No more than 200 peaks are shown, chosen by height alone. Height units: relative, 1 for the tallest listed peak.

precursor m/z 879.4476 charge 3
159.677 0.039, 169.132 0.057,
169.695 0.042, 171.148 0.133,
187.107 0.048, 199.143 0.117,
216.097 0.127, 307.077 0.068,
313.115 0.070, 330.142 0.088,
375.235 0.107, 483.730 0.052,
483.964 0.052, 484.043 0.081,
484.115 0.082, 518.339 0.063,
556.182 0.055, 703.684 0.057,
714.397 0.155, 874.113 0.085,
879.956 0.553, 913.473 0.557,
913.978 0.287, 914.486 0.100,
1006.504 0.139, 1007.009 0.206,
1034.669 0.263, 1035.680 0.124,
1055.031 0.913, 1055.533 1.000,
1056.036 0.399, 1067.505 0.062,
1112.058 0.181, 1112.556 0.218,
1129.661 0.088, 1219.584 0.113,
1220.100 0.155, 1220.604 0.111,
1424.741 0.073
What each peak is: nothing assigned
Matches: no peptide assigned
Neutral mass: 2635.321 Da

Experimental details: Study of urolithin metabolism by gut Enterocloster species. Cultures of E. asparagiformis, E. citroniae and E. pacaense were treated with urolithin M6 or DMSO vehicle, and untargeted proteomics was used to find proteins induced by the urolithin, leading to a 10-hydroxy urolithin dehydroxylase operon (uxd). Sample conditions: material: cell lysate; treatment: vehicle (DMSO); time: 4 h. The proteins were cleaved with trypsin. The instrument was Orbitrap Fusion.